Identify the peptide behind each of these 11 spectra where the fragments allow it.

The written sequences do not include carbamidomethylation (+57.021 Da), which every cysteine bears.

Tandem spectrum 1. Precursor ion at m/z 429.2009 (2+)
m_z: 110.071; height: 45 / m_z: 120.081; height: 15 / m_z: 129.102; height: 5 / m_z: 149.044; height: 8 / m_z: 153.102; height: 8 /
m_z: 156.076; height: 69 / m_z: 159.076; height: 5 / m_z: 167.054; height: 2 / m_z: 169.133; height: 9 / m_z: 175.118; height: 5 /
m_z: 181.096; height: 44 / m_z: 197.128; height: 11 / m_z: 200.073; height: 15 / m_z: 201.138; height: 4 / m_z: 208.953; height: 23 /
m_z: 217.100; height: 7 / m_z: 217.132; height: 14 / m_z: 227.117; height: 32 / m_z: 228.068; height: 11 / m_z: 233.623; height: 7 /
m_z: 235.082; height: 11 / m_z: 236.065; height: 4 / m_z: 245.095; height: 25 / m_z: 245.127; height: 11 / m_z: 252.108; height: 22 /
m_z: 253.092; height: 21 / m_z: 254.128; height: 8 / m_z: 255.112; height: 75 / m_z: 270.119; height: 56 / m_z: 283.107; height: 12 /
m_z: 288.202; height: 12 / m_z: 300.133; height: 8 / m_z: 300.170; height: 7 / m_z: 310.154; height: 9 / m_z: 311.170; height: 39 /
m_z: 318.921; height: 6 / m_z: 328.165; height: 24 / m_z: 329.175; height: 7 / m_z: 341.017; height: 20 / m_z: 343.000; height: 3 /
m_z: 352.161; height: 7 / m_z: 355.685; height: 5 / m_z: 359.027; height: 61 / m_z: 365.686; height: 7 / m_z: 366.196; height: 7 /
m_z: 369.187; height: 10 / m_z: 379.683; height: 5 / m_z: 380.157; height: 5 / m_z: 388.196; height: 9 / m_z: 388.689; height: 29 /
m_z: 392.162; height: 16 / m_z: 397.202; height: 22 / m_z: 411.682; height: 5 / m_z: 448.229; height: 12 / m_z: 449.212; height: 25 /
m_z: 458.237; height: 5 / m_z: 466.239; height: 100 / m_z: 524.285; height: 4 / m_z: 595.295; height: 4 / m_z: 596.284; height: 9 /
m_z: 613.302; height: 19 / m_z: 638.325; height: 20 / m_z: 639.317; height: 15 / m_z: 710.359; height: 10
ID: M(+15.99)PFPVNH
Match probability: 0.99
Alternatives: none found
Share of listed intensity explained: 56%
Backbone bonds with an ion: 6 of 6
Fragment matches: {"H immonium": 110.071, "F immonium": 120.081, "y1": 156.076, "b2-CH4SO": 181.096, "a2": 217.100, "y4++": 233.623, "b2": 245.095, "y2-H2O": 252.108, "y2-NH3": 253.092, "y2": 270.119, "internal-PVN": 311.170, "b3-CH4SO": 328.165, "y3-NH3": 352.161, "y6++": 355.685, "y3": 369.187, "b3": 392.162, "parent-CH4SO++": 397.202, "y4-H2O": 448.229, "y4-NH3": 449.212, "internal-FPVN": 458.237, "y4": 466.239, "b5-CH4SO": 524.285, "y5-NH3": 596.284, "y5": 613.302, "b6-CH4SO": 638.325, "y6": 710.359}

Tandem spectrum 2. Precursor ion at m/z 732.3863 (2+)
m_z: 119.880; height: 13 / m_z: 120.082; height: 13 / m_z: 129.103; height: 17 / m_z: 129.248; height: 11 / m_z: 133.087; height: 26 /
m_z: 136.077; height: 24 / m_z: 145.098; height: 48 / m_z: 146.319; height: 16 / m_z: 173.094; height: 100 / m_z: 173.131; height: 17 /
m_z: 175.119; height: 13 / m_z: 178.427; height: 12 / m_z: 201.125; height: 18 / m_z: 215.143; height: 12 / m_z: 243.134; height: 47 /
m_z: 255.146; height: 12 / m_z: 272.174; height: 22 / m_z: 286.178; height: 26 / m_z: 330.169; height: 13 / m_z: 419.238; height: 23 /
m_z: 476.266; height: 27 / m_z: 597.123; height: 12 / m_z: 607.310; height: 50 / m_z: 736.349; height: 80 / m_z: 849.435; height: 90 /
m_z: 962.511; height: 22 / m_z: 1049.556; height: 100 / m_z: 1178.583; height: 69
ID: TALESLIEMGFPR
Match probability: 0.99
Alternatives: none found
Share of listed intensity explained: 85%
Backbone bonds with an ion: 11 of 12
Fragment matches: {"F immonium": 120.082, "a2": 145.098, "b2": 173.094, "internal-SL-CO": 173.131, "y1": 175.119, "internal-SL": 201.125, "internal-LE": 243.134, "y2-NH3": 255.146, "y2": 272.174, "b3": 286.178, "internal-LES": 330.169, "y3": 419.238, "y4": 476.266, "y5": 607.310, "y6": 736.349, "y7": 849.435, "y8": 962.511, "y9": 1049.556, "y10": 1178.583}

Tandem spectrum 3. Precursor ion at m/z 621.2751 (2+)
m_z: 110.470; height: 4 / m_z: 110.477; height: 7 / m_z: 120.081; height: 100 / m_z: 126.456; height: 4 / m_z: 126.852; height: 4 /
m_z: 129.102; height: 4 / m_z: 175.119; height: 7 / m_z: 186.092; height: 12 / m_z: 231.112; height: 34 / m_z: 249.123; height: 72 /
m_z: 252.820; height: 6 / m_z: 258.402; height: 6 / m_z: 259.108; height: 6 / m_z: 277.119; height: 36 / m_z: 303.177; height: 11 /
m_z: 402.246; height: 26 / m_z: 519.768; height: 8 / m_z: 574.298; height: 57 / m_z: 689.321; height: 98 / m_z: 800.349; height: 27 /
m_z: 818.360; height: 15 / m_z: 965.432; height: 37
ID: Q(+0.98)FFEDGDVQR
Match probability: 0.99
Alternatives: none found
Share of listed intensity explained: 85%
Backbone bonds with an ion: 7 of 9
Fragment matches: {"F immonium": 120.081, "y1": 175.119, "a2": 249.123, "b2-H2O": 259.108, "b2": 277.119, "y2": 303.177, "y3": 402.246, "y5": 574.298, "y6": 689.321, "y7-H2O": 800.349, "y7": 818.360, "y8": 965.432}

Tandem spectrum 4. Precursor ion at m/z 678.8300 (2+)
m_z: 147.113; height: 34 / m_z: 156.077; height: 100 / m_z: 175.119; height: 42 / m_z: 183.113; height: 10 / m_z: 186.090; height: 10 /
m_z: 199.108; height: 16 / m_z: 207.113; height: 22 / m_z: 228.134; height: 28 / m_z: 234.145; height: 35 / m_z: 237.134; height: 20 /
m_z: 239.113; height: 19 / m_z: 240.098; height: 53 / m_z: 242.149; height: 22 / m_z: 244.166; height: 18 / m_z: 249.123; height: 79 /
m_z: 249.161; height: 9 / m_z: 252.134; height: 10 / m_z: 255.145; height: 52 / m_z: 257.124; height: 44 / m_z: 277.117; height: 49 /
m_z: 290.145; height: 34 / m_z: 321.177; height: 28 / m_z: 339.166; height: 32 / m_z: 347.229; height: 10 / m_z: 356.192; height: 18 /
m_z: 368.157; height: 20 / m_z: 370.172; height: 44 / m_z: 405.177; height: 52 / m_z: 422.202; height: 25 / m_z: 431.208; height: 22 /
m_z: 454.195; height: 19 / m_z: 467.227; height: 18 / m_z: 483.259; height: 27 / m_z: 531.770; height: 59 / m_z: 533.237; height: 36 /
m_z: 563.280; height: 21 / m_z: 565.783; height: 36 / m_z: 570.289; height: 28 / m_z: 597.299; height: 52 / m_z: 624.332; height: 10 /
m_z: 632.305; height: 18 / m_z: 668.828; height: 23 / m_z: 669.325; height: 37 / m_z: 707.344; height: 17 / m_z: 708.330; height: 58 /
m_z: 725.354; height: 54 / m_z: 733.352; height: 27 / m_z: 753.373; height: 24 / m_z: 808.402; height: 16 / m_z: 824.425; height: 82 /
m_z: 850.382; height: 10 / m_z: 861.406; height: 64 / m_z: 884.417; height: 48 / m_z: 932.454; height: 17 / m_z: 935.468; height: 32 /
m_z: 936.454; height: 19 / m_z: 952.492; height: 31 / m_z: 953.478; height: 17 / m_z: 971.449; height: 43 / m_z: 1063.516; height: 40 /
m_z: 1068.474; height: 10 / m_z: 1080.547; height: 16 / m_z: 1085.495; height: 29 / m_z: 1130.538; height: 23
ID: FEQQVQNLDVH
Match probability: 0.99
Alternatives: none found
Share of listed intensity explained: 53%
Backbone bonds with an ion: 9 of 10
Fragment matches: {"y1": 156.077, "internal-QV": 228.134, "y2-H2O": 237.134, "a2": 249.123, "y2": 255.145, "internal-QQ": 257.124, "b2": 277.117, "y5-H2O++": 290.145, "internal-QQV": 356.192, "y3": 370.172, "b3": 405.177, "y4": 483.259, "y9-H2O++": 531.770, "b4": 533.237, "y5": 597.299, "b5": 632.305, "y6-H2O": 707.344, "y6-NH3": 708.330, "y6": 725.354, "y7": 824.425, "y8-NH3": 935.468, "y8": 952.492, "y9-NH3": 1063.516, "y9": 1080.547, "b9-NH3": 1085.495}

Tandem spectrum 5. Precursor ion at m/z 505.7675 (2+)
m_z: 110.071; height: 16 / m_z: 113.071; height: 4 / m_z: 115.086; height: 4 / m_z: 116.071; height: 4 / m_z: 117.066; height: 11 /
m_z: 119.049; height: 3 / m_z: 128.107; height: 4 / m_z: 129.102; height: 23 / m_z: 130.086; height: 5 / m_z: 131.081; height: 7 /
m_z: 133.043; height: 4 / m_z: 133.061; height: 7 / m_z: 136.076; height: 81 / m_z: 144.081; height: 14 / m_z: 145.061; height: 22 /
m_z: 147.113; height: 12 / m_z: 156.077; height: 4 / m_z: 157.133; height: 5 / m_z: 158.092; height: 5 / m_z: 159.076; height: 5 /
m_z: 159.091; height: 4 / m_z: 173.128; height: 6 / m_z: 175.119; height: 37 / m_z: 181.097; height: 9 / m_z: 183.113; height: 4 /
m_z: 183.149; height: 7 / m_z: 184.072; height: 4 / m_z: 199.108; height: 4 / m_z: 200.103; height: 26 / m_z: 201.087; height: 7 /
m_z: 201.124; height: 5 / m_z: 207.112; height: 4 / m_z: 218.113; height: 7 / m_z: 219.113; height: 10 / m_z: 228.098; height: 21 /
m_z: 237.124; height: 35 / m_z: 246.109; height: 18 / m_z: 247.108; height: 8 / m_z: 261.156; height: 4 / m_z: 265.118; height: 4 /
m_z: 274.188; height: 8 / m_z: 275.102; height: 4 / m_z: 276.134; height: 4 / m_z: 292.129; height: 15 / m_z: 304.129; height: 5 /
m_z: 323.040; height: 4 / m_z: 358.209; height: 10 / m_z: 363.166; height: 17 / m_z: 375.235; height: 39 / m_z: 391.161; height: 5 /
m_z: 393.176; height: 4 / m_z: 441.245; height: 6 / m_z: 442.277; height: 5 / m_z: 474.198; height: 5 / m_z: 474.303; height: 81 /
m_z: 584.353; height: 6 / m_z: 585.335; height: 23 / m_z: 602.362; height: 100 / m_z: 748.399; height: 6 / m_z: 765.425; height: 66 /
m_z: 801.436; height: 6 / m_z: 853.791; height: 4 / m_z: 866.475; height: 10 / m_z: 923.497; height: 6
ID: SGTYQVTVR
Match probability: 0.99
Alternatives: none found
Share of listed intensity explained: 73%
Backbone bonds with an ion: 8 of 8
Fragment matches: {"a2": 117.066, "internal-GT-CO": 131.081, "Y immonium": 136.076, "b2": 145.061, "y1-NH3": 158.092, "internal-GT": 159.076, "internal-VT-CO": 173.128, "y1": 175.119, "internal-VT-H2O": 183.113, "internal-VT": 201.124, "a3": 218.113, "b3-H2O": 228.098, "internal-TY-CO": 237.124, "b3": 246.109, "internal-TY-H2O": 247.108, "internal-TY": 265.118, "y2": 274.188, "internal-YQ": 292.129, "y3-NH3": 358.209, "y3": 375.235, "b4-H2O": 391.161, "internal-TYQ": 393.176, "y4": 474.303, "y5-H2O": 584.353, "y5-NH3": 585.335, "y5": 602.362, "y6-NH3": 748.399, "y6": 765.425, "y7": 866.475, "y8": 923.497}

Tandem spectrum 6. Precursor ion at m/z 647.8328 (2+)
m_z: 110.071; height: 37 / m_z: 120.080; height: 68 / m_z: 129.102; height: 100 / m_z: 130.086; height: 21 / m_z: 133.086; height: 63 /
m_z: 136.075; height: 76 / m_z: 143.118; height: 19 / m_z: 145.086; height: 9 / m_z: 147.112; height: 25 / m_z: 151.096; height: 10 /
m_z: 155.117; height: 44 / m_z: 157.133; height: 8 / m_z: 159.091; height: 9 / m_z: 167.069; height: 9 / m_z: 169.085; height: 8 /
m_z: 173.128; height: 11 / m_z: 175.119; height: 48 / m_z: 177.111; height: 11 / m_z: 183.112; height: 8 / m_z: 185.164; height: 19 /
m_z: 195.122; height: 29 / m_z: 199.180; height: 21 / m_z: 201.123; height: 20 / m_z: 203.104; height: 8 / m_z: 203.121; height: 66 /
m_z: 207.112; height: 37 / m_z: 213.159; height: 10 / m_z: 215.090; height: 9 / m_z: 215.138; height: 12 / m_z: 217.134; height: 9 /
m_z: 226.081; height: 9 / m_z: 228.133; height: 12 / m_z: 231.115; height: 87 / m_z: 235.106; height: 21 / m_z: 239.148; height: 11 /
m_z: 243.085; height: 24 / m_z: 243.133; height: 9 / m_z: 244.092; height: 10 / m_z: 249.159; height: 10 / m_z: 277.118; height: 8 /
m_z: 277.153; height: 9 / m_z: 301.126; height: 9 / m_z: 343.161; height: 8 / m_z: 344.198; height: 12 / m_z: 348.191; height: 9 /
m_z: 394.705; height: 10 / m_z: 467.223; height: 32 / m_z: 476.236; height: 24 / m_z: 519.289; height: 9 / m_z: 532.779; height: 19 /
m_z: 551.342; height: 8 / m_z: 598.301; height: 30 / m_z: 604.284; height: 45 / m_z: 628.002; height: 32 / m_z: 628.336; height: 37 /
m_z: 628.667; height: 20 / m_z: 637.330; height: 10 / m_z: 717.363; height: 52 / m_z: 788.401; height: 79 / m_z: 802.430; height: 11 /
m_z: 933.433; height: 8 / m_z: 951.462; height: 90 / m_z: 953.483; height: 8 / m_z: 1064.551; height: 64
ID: VMLYALHYER
Match probability: 0.99
Alternatives: none found
Share of listed intensity explained: 52%
Backbone bonds with an ion: 8 of 9
Fragment matches: {"H immonium": 110.071, "Y immonium": 136.075, "y1": 175.119, "a2": 203.121, "internal-YA-CO": 207.112, "b2": 231.115, "internal-YA": 235.106, "internal-LY-CO": 249.159, "internal-LY": 277.153, "internal-HY": 301.126, "b3": 344.198, "internal-LYA": 348.191, "y6++": 394.705, "y3": 467.223, "y7++": 476.236, "y8++": 532.779, "y9++": 598.301, "y4": 604.284, "y5": 717.363, "y6": 788.401, "y7": 951.462, "y8": 1064.551}

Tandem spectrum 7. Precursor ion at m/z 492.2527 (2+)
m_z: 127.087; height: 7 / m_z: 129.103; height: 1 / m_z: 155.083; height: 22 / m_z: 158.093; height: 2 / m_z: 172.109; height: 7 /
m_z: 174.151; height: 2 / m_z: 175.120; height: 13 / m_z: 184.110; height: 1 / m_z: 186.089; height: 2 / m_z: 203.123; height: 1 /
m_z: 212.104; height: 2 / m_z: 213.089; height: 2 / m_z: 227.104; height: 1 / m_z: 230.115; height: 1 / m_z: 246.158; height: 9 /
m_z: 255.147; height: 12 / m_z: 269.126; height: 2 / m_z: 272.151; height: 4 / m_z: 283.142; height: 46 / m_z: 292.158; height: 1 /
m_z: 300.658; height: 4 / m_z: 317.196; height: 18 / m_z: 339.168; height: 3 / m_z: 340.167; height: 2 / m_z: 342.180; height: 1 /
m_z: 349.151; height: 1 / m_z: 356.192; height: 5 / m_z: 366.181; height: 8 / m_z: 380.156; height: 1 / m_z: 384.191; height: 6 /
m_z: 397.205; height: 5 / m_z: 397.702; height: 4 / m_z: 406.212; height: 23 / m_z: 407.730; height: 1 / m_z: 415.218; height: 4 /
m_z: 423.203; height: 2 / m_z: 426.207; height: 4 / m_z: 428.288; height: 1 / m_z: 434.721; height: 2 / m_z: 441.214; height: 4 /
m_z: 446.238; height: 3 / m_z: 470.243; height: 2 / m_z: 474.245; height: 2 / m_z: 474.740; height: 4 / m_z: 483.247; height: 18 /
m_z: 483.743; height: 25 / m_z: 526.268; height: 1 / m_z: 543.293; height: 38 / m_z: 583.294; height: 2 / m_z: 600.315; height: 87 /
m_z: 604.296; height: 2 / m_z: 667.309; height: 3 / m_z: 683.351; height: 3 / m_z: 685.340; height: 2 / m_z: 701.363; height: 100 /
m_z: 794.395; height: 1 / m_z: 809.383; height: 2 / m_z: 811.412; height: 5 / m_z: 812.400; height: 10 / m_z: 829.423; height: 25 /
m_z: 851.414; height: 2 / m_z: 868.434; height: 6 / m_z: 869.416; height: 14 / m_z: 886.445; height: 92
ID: PGQTGPEAAR
Match probability: 0.99
Alternatives: none found
Share of listed intensity explained: 91%
Backbone bonds with an ion: 9 of 9
Fragment matches: {"a2": 127.087, "b2": 155.083, "y1-NH3": 158.093, "y1": 175.120, "internal-GQ": 186.089, "internal-QT-H2O": 212.104, "internal-PE": 227.104, "internal-QT": 230.115, "y2": 246.158, "a3": 255.147, "y5++": 272.151, "b3": 283.142, "y6++": 300.658, "y3": 317.196, "y7-H2O++": 342.180, "b4-H2O": 366.181, "b4": 384.191, "y8-H2O++": 406.212, "y8++": 415.218, "b5-H2O": 423.203, "y9-H2O++": 434.721, "b5": 441.214, "y4": 446.238, "parent-H2O++": 483.247, "parent-NH3++": 483.743, "y5-NH3": 526.268, "y5": 543.293, "y6-NH3": 583.294, "y6": 600.315, "b7": 667.309, "y7-H2O": 683.351, "y7": 701.363, "b9": 809.383, "y8-H2O": 811.412, "y8-NH3": 812.400, "y8": 829.423, "y9-H2O": 868.434, "y9-NH3": 869.416, "y9": 886.445}

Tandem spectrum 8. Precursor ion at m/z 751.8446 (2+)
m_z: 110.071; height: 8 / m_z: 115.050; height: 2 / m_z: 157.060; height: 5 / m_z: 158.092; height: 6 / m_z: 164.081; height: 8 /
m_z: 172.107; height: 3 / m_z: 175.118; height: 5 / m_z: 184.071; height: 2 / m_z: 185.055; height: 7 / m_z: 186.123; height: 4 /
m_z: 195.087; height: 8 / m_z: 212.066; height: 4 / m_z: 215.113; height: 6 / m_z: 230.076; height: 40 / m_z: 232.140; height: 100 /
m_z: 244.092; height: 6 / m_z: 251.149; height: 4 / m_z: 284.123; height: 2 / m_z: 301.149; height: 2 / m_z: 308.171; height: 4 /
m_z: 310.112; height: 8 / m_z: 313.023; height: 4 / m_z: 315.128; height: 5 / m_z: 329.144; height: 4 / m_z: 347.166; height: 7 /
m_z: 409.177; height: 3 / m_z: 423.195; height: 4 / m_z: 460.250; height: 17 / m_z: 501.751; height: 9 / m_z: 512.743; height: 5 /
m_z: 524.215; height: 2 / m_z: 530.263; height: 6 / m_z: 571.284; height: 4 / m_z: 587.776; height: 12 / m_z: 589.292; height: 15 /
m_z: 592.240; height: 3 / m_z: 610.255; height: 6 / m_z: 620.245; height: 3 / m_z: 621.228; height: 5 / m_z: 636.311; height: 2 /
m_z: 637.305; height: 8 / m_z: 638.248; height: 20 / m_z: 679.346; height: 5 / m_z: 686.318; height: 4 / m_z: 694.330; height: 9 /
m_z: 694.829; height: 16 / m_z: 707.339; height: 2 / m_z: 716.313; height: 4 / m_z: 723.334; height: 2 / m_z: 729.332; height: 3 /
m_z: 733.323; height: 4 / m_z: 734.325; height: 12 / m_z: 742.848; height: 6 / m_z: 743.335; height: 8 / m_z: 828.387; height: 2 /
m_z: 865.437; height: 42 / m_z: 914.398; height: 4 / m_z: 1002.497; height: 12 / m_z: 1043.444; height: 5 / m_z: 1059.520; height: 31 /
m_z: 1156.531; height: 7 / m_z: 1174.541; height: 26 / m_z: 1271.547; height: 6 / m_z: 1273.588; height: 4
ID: N(+0.98)NVDGHLYELDGR
Match probability: 0.70
Alternatives: NN(+0.98)VDGHLYELDGR (prob. 0.30)
Positional isomers that this scan does not fully resolve.
Fragment matches, taking the likeliest candidate: {"H immonium": 110.071, "y1-NH3": 158.092, "y1": 175.118, "internal-GH": 195.087, "b2-H2O": 212.066, "y2-NH3": 215.113, "b2": 230.076, "y2": 232.140, "internal-HL": 251.149, "a3": 301.149, "internal-GHL": 308.171, "internal-DGH": 310.112, "b3": 329.144, "y3": 347.166, "internal-DGHL": 423.195, "y4": 460.250, "y8++": 501.751, "y9++": 530.263, "y5-H2O": 571.284, "y10++": 587.776, "y5": 589.292, "a6": 610.255, "b6-H2O": 620.245, "b6-NH3": 621.228, "y11++": 637.305, "b6": 638.248, "y12++": 694.330, "b7-H2O": 733.323, "parent-NH3++": 743.335, "y7": 865.437, "b8": 914.398, "y8": 1002.497, "b9": 1043.444, "y9": 1059.520, "b10": 1156.531, "y10": 1174.541, "b11": 1271.547}

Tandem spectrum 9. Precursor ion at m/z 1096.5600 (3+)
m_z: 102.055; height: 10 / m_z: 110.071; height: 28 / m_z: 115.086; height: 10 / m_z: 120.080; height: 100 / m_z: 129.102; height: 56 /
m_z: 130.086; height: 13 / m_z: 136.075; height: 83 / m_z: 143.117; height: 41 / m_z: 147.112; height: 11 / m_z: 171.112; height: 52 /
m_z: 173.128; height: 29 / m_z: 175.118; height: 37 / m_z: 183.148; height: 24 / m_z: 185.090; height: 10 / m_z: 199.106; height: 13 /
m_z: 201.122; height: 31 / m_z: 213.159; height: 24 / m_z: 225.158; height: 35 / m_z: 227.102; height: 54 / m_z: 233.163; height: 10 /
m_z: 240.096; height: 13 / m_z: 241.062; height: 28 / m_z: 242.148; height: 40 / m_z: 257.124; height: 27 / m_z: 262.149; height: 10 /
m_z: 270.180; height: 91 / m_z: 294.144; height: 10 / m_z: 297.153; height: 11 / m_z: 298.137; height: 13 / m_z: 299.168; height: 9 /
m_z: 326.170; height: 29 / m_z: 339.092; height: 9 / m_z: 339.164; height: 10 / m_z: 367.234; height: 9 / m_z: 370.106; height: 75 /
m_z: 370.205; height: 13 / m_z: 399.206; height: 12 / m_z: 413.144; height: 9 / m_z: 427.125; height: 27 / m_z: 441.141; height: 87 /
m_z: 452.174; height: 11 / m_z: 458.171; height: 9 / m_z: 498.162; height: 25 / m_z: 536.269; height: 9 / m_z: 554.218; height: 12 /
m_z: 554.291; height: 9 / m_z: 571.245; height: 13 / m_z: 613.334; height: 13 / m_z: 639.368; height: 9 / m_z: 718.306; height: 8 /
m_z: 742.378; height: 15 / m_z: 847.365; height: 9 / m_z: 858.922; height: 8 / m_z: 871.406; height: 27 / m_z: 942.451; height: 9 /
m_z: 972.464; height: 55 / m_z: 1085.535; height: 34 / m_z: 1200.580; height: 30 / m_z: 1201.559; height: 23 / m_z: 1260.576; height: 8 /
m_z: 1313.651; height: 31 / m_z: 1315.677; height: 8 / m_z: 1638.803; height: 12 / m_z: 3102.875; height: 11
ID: GLVIQQVFDNGSIYNPEVLDITEETLHSR with an M+1 precursor
Match probability: 0.90
Alternatives: none found
Share of listed intensity explained: 47%
Backbone bonds with an ion: 15 of 28
Fragment matches: {"E immonium": 102.055, "H immonium": 110.071, "F immonium": 120.080, "Y immonium": 136.075, "a2": 143.117, "b2": 171.112, "y1": 175.118, "y2": 262.149, "b3": 270.180, "internal-PEV": 326.170, "internal-IQQ": 370.205, "y3": 399.206, "y5": 613.334, "b6": 639.368, "y6": 742.378, "y7": 871.406, "y8": 972.464, "y9": 1085.535, "y10": 1200.580, "y21++": 1201.559, "y11": 1313.651, "y14": 1638.803}

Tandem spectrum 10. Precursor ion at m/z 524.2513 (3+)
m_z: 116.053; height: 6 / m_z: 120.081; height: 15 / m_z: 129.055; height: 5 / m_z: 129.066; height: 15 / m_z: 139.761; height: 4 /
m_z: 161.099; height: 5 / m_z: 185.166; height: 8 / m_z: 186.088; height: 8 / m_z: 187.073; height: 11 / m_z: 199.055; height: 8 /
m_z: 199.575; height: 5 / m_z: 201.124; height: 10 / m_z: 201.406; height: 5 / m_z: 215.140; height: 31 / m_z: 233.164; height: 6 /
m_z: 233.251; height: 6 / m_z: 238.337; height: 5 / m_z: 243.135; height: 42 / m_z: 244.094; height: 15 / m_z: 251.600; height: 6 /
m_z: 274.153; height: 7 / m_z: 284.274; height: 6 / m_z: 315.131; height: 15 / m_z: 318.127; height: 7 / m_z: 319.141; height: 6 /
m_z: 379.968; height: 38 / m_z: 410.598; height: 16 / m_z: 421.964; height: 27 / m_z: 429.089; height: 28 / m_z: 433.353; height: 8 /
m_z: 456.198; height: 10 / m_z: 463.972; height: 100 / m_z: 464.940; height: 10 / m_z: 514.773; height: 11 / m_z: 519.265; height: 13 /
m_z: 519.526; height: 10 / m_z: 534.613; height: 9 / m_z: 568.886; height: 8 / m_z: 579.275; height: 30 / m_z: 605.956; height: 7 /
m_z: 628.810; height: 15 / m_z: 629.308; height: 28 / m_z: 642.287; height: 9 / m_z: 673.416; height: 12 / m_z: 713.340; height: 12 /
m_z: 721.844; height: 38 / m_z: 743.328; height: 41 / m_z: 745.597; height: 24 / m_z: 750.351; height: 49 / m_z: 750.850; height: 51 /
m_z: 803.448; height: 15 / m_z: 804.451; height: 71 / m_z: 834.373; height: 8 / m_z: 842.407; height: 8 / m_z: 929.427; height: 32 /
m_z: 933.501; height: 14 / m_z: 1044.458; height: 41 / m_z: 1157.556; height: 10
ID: AGGEVIDSVTWHHY
Match probability: 0.99
Alternatives: none found
Share of listed intensity explained: 36%
Backbone bonds with an ion: 12 of 13
Fragment matches: {"b2": 129.066, "b3": 186.088, "internal-GGE": 244.094, "b4": 315.131, "y2": 319.141, "y3": 456.198, "y9++": 579.275, "y10++": 628.810, "y4": 642.287, "y12++": 721.844, "y5": 743.328, "y13++": 750.351, "y13++ isotope": 750.850, "y6": 842.407, "y7": 929.427, "y8": 1044.458}

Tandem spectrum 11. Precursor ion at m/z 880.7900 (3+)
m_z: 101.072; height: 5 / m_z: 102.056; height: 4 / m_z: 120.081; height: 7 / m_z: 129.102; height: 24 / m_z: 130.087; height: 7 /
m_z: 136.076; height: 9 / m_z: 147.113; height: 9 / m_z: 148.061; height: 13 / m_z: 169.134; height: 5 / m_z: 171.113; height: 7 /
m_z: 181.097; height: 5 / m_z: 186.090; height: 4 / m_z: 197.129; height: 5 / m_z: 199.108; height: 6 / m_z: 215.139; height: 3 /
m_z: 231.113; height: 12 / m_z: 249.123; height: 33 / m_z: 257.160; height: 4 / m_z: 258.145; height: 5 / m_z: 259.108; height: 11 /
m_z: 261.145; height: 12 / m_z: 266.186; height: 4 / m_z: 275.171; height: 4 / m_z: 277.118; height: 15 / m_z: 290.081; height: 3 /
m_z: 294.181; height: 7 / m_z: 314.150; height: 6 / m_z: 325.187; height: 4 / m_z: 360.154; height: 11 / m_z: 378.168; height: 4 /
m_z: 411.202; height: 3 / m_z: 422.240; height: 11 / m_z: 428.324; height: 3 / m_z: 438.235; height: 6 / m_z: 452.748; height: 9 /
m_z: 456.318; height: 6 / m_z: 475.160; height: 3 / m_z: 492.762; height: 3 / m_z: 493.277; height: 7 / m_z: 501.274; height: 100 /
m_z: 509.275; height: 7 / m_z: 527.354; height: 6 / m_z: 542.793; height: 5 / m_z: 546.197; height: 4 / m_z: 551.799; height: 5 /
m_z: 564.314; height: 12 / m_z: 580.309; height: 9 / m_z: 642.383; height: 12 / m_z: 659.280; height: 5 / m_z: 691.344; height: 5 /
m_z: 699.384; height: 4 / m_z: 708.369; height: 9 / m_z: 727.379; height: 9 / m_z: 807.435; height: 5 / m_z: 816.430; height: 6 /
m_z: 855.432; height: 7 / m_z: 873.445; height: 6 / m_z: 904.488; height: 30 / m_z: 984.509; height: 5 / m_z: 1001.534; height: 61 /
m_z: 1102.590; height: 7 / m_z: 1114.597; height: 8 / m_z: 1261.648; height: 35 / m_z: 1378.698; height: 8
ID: LVCVLAHHFGKEFTPPVQAAYQK
Match probability: 0.90
Alternatives: none found
Share of listed intensity explained: 76%
Backbone bonds with an ion: 11 of 22
Fragment matches: {"Q immonium": 101.072, "E immonium": 102.056, "F immonium": 120.081, "y1-H2O": 129.102, "y1-NH3": 130.087, "Y immonium": 136.076, "y1": 147.113, "internal-PV-CO": 169.134, "internal-TP-CO": 171.113, "internal-TP-H2O": 181.097, "internal-PV": 197.129, "internal-TP": 199.108, "internal-FT-H2O": 231.113, "internal-FT": 249.123, "y2-H2O": 257.160, "y2-NH3": 258.145, "internal-EF-H2O": 259.108, "y2": 275.171, "internal-EF": 277.118, "internal-PPV": 294.181, "internal-PVQ": 325.187, "internal-EFT-H2O": 360.154, "internal-EFT": 378.168, "internal-PPVQ": 422.240, "y3": 438.235, "y8++": 452.748, "y9-NH3++": 492.762, "internal-PPVQA": 493.277, "y9++": 501.274, "y4": 509.275, "y10-H2O++": 542.793, "y10++": 551.799, "internal-PPVQAA": 564.314, "y5": 580.309, "y6-NH3": 691.344, "y6": 708.369, "y7": 807.435, "y8": 904.488, "y9-NH3": 984.509, "y9": 1001.534, "y10": 1102.590, "y12": 1378.698}

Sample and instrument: This one is from Homo sapiens. Fragmentation mode: HCD.